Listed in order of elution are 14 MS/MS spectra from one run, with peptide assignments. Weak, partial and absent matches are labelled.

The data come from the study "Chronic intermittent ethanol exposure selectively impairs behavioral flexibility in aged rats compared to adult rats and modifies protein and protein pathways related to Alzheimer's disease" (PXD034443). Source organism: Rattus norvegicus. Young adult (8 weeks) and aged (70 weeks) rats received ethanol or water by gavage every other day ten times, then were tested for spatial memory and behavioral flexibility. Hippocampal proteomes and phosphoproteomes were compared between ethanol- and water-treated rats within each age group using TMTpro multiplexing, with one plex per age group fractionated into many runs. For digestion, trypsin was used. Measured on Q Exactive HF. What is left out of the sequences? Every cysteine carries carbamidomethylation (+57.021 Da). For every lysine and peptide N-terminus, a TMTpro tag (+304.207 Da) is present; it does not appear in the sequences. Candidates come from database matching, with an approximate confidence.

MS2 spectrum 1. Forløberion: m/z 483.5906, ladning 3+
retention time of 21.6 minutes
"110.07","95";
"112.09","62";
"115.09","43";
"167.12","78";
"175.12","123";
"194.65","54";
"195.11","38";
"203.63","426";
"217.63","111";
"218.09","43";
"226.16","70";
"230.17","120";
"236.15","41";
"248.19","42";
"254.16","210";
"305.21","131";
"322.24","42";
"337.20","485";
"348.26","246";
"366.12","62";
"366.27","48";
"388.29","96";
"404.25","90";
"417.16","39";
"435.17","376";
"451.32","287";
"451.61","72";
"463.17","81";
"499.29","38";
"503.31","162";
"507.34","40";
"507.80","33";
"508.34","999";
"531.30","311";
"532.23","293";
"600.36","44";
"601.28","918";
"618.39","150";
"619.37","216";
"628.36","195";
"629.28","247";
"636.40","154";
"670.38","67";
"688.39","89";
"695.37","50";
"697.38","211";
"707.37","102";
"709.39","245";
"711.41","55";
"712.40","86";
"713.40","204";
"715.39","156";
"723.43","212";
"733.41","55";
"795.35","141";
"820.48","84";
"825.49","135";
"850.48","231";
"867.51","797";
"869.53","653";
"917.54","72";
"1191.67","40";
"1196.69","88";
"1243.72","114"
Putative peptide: no reliable match
Neutral mass: 1447.750 Da

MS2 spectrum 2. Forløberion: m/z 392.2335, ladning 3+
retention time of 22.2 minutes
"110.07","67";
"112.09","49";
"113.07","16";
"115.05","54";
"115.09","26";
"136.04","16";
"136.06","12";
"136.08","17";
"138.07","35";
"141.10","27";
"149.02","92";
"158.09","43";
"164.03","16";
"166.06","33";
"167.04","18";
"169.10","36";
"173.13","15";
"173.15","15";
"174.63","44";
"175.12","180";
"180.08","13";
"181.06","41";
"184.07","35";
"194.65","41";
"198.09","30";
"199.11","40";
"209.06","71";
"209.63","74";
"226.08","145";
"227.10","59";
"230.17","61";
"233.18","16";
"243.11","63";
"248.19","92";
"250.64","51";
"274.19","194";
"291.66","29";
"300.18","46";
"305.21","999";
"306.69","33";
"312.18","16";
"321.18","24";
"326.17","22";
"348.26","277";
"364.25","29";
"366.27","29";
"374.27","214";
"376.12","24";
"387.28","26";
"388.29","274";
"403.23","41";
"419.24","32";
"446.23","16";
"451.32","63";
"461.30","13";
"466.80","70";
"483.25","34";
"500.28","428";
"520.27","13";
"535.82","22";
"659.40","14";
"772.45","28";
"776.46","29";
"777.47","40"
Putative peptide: no reliable match
Neutral mass: 1173.679 Da

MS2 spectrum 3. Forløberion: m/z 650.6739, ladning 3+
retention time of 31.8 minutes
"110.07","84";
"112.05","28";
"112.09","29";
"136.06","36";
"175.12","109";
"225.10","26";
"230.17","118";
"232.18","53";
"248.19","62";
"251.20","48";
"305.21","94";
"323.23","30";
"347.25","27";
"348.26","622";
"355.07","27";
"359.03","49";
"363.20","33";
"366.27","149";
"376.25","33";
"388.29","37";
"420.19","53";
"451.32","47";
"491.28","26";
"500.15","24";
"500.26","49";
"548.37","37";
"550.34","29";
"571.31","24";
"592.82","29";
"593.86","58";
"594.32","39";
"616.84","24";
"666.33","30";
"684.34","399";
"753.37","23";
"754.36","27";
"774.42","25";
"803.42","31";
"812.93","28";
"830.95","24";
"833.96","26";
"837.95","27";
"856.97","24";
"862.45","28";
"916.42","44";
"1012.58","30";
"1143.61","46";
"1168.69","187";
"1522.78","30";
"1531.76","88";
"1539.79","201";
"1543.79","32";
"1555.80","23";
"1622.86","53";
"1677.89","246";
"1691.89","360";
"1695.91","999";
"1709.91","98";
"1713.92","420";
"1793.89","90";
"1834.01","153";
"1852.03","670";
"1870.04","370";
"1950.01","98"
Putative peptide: AQKYS[Phospho]PSHSTR
Probability: 95%
Neutral mass: 1949.000 Da
Peaks accounted for: {"immonium H": 110.07, "immonium R-NH3": 112.09, "y1+": 175.12, "tag ion": 305.21, "a1+": 348.26, "y3+": 363.20, "b1+": 376.25, "y4+": 500.26, "b4++": 550.34, "y6-H2O+": 666.33, "y6+": 684.34, "y7-H3PO4+": 753.37, "y8-H3PO4+": 916.42, "b5-H3PO4+": 1168.69, "precursor+": 1950.01}

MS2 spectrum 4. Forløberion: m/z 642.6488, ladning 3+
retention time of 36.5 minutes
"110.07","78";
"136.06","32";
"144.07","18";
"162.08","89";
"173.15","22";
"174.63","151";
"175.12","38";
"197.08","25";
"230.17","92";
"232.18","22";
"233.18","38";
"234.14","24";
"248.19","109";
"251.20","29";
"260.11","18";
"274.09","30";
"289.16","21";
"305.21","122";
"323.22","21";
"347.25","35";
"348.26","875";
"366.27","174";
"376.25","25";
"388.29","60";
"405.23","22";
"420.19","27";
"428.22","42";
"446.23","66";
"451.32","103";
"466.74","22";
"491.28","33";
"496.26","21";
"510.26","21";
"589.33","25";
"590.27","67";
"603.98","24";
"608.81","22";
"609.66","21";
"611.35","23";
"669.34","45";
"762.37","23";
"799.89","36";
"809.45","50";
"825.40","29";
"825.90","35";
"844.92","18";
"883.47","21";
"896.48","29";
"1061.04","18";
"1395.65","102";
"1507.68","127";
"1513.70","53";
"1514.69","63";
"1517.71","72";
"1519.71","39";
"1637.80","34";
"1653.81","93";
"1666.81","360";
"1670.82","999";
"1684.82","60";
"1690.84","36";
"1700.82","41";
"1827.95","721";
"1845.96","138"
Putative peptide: ADS[Phospho]RSESPTCK
Probability: 50%
Other contenders: ADSRS[Phospho]ESPTCK (confidence 45%)
The fragments leave the site open.
Source protein: FXYD domain-containing ion transport regulator 7 (Fxyd7, P59649)
Neutral mass: 1924.925 Da
Peaks accounted for for the leading candidate: {"tag ion": 305.21, "a1+": 348.26, "b1+": 376.25, "y4++": 405.23, "y1+": 451.32, "b6-H3PO4++": 466.74, "b2+": 491.28, "b7-H3PO4++": 510.26, "y2+": 611.35, "y9-H3PO4++": 669.34, "y4+": 809.45, "y5+": 896.48}

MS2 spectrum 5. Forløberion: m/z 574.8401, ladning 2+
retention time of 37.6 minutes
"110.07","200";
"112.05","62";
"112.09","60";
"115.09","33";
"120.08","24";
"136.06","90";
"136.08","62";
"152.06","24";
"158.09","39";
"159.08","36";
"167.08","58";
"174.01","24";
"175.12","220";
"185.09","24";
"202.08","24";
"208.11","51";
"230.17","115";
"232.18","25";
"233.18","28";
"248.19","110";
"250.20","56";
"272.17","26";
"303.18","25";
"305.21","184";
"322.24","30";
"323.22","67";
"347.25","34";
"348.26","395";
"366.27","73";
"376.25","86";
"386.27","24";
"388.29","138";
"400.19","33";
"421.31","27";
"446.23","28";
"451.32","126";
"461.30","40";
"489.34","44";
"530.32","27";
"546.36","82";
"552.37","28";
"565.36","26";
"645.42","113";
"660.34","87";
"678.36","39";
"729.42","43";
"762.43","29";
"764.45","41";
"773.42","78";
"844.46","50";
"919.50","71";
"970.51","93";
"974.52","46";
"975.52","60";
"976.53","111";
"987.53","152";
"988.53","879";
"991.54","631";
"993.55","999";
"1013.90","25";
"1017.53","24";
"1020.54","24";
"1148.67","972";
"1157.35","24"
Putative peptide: AIGVSNQR
Probability: 85%
Neutral mass: 1147.666 Da
Peaks accounted for: {"immonium R-NH3": 112.09, "y1-NH3+": 158.09, "y1+": 175.12, "y2+": 303.18, "tag ion": 305.21, "a1+": 348.26, "b1+": 376.25, "y3-NH3+": 400.19, "b2+": 489.34, "b3+": 546.36, "b4+": 645.42, "y6+": 660.34, "y7+": 773.42, "precursor+": 1148.67}

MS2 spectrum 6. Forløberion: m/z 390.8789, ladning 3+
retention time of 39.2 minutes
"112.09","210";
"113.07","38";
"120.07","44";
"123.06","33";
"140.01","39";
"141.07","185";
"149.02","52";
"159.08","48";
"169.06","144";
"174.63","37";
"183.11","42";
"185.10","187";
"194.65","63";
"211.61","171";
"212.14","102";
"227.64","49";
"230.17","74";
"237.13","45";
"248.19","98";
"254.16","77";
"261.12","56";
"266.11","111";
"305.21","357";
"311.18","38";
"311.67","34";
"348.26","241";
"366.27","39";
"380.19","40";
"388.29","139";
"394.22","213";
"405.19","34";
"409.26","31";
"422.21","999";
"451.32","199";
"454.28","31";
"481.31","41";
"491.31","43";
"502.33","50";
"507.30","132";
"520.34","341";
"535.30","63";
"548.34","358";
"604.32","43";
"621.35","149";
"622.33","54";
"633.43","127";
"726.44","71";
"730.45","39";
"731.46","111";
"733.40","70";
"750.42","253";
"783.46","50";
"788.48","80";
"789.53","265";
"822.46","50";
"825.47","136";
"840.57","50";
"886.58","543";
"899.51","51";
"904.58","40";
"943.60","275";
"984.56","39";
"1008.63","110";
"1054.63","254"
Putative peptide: no confident match
Neutral mass: 1169.615 Da

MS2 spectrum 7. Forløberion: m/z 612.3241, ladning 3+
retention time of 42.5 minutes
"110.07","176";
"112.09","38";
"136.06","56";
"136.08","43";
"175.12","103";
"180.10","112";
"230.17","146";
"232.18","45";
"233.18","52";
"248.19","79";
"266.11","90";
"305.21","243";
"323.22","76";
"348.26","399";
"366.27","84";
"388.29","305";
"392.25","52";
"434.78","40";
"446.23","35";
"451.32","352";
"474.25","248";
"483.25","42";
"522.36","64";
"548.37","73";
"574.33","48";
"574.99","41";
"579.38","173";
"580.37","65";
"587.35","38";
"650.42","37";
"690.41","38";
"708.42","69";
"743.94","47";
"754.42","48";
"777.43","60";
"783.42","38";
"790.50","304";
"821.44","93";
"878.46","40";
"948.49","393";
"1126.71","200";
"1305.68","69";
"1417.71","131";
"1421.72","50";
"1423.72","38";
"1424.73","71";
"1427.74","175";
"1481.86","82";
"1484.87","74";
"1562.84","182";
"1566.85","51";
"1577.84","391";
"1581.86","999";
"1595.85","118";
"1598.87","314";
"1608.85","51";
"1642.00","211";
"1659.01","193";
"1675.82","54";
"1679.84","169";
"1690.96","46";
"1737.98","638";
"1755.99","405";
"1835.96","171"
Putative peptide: GSSERGS[Phospho]PIEK
Probability: 70%
Neutral mass: 1833.950 Da
Peaks accounted for: {"immonium R-NH3": 112.09, "tag ion": 305.21, "y1+": 451.32, "b7-H3PO4++": 474.25, "y2+": 580.37, "y4+": 790.50, "b5+": 821.44, "b6+": 878.46}

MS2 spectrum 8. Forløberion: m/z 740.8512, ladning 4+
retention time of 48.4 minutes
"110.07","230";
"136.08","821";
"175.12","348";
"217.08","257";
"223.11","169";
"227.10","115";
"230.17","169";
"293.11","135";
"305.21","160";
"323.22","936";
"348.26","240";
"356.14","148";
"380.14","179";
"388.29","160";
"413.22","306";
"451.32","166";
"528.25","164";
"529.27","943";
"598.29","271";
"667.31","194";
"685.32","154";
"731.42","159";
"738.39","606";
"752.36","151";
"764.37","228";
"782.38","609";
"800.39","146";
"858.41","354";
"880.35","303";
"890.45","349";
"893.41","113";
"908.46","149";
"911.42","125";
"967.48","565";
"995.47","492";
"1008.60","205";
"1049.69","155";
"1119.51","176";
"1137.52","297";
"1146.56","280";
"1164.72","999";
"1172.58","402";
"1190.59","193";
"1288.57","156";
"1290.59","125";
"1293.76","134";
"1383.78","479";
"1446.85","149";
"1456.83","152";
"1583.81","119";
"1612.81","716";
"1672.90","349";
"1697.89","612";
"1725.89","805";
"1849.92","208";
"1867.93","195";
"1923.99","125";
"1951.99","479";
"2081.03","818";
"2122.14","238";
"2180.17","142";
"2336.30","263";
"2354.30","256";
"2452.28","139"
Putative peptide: unidentified
Neutral mass: 2959.376 Da

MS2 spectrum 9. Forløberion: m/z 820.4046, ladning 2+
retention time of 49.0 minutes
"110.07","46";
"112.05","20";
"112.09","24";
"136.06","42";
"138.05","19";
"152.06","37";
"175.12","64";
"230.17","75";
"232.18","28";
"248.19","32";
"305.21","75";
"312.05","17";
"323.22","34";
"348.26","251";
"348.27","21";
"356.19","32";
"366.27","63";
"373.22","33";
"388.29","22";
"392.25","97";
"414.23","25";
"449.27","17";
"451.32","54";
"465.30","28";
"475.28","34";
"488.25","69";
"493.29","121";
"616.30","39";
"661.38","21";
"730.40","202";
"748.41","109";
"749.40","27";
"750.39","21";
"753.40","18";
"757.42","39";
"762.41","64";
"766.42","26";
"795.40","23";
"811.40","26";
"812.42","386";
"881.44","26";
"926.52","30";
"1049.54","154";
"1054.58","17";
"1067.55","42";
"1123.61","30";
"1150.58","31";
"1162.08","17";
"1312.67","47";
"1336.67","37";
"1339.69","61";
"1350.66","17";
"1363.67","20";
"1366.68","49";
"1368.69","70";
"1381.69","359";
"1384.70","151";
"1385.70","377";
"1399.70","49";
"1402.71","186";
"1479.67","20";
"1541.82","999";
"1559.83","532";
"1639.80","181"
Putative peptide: none found
Neutral mass: 1638.795 Da

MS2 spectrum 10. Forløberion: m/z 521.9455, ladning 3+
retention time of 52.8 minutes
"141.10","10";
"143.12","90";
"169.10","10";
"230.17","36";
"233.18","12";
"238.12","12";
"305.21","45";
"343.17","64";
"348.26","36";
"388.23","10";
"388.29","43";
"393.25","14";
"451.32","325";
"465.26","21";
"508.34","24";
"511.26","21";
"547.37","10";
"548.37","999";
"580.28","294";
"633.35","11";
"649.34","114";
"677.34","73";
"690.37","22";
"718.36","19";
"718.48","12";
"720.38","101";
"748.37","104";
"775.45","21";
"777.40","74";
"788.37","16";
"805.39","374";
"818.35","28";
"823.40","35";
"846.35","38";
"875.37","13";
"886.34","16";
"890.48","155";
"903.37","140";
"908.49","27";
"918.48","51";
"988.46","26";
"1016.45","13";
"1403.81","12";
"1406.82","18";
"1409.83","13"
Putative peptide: no reliable match
Neutral mass: 1562.815 Da

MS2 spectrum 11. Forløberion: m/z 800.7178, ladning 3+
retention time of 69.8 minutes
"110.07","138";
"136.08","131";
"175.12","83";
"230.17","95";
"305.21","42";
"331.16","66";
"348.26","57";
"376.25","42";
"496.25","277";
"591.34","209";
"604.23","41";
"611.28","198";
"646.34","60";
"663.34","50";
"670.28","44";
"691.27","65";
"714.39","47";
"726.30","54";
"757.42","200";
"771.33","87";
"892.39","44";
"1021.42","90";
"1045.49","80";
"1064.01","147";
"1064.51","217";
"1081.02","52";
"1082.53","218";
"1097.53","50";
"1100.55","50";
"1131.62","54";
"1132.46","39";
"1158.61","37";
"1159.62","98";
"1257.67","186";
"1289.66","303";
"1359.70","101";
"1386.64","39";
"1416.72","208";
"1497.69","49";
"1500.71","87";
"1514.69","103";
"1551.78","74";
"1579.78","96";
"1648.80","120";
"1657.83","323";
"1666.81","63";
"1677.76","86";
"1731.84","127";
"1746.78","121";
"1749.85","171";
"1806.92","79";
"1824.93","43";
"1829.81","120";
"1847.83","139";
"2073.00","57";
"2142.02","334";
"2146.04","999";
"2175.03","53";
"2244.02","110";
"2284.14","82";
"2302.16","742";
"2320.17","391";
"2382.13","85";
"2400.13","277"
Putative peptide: unassigned
Neutral mass: 2399.132 Da

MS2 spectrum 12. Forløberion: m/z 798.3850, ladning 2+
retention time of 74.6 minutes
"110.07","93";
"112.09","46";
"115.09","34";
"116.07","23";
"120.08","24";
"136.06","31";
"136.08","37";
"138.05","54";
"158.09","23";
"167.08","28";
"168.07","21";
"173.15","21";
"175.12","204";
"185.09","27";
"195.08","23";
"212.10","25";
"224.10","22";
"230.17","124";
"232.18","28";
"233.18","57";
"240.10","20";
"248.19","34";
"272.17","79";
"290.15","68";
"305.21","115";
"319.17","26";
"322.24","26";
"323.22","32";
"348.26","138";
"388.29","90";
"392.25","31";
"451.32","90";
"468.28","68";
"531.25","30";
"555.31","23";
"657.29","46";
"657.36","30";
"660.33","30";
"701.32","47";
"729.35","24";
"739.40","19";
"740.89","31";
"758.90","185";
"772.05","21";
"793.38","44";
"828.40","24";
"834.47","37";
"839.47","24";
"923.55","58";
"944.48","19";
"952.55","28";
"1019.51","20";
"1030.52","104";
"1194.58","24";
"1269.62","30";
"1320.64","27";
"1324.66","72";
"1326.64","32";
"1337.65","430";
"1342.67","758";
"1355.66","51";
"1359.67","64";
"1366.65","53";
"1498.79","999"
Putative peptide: YSTIS[Phospho]LQEDR
Probability: 75%
Other contenders: YST[Phospho]ISLQEDR (confidence 10%)
The fragments leave the site open.
Source protein: Hyccin PI4KA lipid kinase complex subunit 2 (Hycc2, A0ABK0LQQ4)
Neutral mass: 1594.755 Da
Peaks accounted for for the leading candidate: {"immonium R-NH3": 112.09, "immonium Y": 136.08, "y1-NH3+": 158.09, "y1+": 175.12, "y2+": 290.15, "tag ion": 305.21, "b1+": 468.28, "b2+": 555.31, "y5+": 660.33, "y6-H3PO4+": 729.35, "y9-H3PO4+": 1030.52}

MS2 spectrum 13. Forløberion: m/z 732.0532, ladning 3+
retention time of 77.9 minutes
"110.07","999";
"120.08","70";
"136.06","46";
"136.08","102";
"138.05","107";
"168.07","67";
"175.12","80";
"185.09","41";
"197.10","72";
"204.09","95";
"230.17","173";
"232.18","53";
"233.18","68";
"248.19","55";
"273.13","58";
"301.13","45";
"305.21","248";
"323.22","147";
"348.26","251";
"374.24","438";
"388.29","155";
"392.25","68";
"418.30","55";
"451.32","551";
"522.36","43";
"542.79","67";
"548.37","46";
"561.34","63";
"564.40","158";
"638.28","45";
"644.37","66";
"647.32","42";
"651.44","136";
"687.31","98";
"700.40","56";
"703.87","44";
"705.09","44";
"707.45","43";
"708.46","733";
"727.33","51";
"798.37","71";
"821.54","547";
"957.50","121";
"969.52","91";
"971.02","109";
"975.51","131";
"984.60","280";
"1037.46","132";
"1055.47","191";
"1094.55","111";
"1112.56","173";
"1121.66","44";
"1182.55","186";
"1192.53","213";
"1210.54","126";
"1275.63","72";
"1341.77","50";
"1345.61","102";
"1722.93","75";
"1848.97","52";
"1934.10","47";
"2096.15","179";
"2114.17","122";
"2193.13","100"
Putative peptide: S[Phospho]PSAATSSHYLGSLK
Probability: 95%
Neutral mass: 2193.138 Da
Peaks accounted for: {"immonium H": 110.07, "immonium Y": 136.08, "internal PS": 185.09, "internal HY-CO": 273.13, "internal HY": 301.13, "tag ion": 305.21, "y1+": 451.32, "y7++": 561.34, "y2+": 564.40, "b3-H2O+": 638.28, "y3+": 651.44, "b10++": 687.31, "b5-H3PO4+": 700.40, "y4+": 708.46, "b4+": 727.33, "b5+": 798.37, "y5+": 821.54, "b8-H3PO4+": 975.51, "y6+": 984.60, "b8-H2O+": 1055.47, "b9-H3PO4+": 1112.56, "y7+": 1121.66, "a9+": 1182.55, "b9-H2O+": 1192.53, "b9+": 1210.54, "b10-H3PO4+": 1275.63, "y14+": 1722.93}

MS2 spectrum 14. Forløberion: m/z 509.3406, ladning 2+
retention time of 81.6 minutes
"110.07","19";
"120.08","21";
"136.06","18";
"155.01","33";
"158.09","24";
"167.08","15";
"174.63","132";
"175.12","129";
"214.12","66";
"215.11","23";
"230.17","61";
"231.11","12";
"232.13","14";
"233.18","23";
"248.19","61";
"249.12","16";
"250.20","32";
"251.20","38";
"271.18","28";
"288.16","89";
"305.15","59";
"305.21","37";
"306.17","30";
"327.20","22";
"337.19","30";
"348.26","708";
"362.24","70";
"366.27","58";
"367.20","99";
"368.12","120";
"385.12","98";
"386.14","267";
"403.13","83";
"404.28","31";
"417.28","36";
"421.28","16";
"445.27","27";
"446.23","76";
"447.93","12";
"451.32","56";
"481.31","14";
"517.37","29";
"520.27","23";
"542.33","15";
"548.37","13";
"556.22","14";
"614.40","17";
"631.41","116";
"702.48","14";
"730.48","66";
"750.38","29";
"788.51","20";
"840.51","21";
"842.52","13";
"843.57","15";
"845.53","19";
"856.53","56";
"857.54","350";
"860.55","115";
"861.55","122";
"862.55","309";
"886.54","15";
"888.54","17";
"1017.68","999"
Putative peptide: not identified
Neutral mass: 1016.667 Da